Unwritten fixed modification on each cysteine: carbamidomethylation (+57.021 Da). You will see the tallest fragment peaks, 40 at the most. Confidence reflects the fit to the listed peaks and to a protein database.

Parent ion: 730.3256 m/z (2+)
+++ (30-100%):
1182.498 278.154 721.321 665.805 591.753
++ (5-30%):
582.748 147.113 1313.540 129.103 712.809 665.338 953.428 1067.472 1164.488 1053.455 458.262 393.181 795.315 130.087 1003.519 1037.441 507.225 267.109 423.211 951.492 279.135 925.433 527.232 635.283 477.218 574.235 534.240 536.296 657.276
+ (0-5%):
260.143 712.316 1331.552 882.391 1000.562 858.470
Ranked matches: {"EHRLECGANDMK": "99%"}
Calculated monoisotopic mass: 1458.6344 Da
Error: +1.6 ppm
Intensity explained: 87%
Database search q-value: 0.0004
Protein's organism: Homo sapiens
Termini: one end was not made by the enzyme
Fragment annotation:
147.113 y1
278.154 y2
393.181 y3
507.225 y4
635.283 y6
795.315 y7
1037.441 y9
665.805 y11^2
267.109 b2
423.211 b3
536.296 b4
665.338 b5
882.391 b7
953.428 b8
477.218 b8^2
1067.472 b9
534.240 b9^2
1182.498 b10
591.753 b10^2
1313.540 b11
657.276 b11^2
129.103 y1-H2O
130.087 y1-NH3
260.143 y2-H2O
1164.488 b10-H2O
582.748 b10-H2O^2
925.433 a8
721.321 p-H2O^2

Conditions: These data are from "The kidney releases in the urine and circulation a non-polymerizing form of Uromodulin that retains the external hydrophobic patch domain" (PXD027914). The origin of the sample is Homo sapiens. The sample: method: Orbitrap Fusion Lumos, chymotrypsin digest, EThcD. Proteolysis was carried out with chymotrypsin. Note that fragmentation was by HCD.